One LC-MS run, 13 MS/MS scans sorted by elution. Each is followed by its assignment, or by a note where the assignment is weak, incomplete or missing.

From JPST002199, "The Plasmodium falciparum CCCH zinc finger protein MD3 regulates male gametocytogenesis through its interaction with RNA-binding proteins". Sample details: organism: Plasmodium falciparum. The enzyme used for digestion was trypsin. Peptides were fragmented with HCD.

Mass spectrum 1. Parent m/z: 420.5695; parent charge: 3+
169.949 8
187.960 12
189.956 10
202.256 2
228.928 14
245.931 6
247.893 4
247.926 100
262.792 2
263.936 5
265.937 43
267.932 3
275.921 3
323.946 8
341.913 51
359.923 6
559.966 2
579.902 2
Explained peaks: no assignments
Interpretation: no reliable match
Observed mass: 1258.687 Da

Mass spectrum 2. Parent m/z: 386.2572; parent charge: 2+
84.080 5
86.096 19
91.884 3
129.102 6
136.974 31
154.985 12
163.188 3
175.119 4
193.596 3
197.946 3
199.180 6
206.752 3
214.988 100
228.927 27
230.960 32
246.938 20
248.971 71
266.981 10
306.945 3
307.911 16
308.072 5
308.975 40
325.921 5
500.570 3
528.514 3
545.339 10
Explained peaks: no assignments
Interpretation: unassigned
Observed mass: 770.500 Da

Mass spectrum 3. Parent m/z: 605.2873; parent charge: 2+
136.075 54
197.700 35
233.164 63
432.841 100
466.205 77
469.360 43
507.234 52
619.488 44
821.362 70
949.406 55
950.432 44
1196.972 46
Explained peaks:
507.234  y4
821.362  y7 +NAE
949.406  y8 +Q
466.205  y8-H2O(2+)
233.164  a2
Interpretation: FIQNAESMNR
Certainty: 90%
Share of listed intensity explained: 46%; Observed mass: 1208.560 Da; Order not fixed by the main ion series: F1-I2, N4-E6, S7-R10

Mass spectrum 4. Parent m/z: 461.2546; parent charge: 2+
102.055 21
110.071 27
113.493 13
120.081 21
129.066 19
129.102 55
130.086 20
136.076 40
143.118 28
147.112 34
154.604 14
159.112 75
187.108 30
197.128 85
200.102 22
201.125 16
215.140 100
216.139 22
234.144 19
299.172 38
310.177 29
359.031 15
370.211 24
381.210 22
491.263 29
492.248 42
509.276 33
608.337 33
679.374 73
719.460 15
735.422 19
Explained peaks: no assignments
Interpretation: unassigned
Observed mass: 920.495 Da

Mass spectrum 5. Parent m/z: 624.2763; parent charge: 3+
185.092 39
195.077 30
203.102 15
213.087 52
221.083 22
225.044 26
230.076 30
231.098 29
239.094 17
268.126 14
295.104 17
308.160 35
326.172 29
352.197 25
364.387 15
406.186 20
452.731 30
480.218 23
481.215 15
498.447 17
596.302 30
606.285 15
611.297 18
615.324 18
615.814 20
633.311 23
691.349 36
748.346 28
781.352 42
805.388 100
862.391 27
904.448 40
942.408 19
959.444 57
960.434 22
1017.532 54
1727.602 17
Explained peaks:
406.186  y3 +C[Carbamidomethyl]AR
633.311  y5 +NI
748.346  y6 +D
862.391  y7 +N
959.444  y8 +P
480.218  y8(2+)
352.197  b3 +TLH
781.352  b7
942.408  y8-NH3
Interpretation: TLHADENMPNDNIC[Carbamidomethyl]AR
Certainty: 90%
Share of listed intensity explained: 25%; Observed mass: 1869.807 Da; Order not fixed by the main ion series: T1-H3, A4-N7, N12-I13, C14-R16

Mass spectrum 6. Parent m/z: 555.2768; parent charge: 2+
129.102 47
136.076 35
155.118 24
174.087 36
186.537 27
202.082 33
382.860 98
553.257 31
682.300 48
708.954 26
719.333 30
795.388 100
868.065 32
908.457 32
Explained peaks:
553.257  y4
682.300  y5 +E
795.388  y6 +I
908.457  y7 +I
202.082  b2 +NS
129.102  y1-H2O
174.087  a2
136.076  immonium Y
Interpretation: NSIIEENYK
Certainty: 90%
Also possible: NSLIYNEEK [5%]
Share of listed intensity explained: 60%; Observed mass: 1108.539 Da; Order not fixed by the main ion series: N1-S2, E6-K9

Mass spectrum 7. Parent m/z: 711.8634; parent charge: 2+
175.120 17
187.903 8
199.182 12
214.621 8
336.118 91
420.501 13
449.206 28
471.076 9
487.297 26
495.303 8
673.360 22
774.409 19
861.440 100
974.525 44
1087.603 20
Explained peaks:
175.120  y1 +R
487.297  y4 +PSK
673.360  y6 +GE
774.409  y7 +T
861.440  y8 +S
974.525  y9 +I
1087.603  y10 +L
336.118  b3 +DGY
449.206  b4 +L
Interpretation: DGYLISTGEPSKR
Certainty: 99%
Share of listed intensity explained: 87%; Observed mass: 1421.712 Da; Order not fixed by the main ion series: D1-Y3, G8-E9, P10-K12

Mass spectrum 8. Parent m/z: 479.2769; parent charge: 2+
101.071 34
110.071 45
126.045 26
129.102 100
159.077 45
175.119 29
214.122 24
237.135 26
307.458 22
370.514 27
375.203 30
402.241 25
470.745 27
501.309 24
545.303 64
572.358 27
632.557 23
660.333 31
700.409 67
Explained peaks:
175.119  y1 +R
402.241  y3 +LN
501.309  y4 +V
700.409  y6 +AQ
159.077  b2 +TG
101.071  immonium Q
Interpretation: TGVAQVLNR
Certainty: 90%
Share of listed intensity explained: 32%; Observed mass: 956.539 Da; Order not fixed by the main ion series: T1-G2, A4-Q5, L7-N8

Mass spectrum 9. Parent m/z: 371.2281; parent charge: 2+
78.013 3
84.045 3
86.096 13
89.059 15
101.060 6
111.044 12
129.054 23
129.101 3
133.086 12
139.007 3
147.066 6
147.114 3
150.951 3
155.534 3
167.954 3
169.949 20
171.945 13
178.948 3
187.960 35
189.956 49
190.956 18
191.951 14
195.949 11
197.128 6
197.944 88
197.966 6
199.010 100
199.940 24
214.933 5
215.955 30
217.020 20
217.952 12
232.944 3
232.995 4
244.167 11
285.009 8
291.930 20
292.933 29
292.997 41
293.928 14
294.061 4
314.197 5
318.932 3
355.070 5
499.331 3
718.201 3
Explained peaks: no assignments
Interpretation: no confident match
Observed mass: 740.442 Da

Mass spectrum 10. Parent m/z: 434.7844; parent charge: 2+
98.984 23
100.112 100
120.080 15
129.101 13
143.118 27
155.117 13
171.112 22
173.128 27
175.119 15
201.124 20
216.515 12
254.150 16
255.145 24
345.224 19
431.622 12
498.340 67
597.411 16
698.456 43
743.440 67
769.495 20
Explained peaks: no assignments
Interpretation: no reliable match
Observed mass: 867.554 Da

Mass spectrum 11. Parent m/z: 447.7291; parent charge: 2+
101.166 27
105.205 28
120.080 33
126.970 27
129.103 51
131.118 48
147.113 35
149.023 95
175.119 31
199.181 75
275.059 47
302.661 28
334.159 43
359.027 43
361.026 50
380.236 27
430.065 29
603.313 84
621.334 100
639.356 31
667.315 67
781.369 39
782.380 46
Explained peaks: no assignments
Interpretation: none found
Observed mass: 893.444 Da

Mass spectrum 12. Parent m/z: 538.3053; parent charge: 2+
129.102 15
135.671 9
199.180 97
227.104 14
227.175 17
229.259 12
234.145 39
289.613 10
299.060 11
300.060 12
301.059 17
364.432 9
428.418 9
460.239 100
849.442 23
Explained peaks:
234.145  y2 +SK
460.239  y4 +PE
849.442  y7 +EFI
227.175  b2 +LI
129.102  y1-H2O
199.180  a2
227.104  int(PE)
Interpretation: LIEFIPESK
Certainty: 90%
Share of listed intensity explained: 77%; Observed mass: 1074.596 Da; Order not fixed by the main ion series: E3-I5, P6-E7, S8-K9

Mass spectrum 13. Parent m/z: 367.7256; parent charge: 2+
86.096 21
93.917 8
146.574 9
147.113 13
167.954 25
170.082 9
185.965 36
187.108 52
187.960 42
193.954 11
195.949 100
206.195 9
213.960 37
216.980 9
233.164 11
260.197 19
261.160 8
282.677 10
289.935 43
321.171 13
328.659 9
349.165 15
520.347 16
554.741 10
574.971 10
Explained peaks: no assignments
Interpretation: no reliable match
Observed mass: 733.437 Da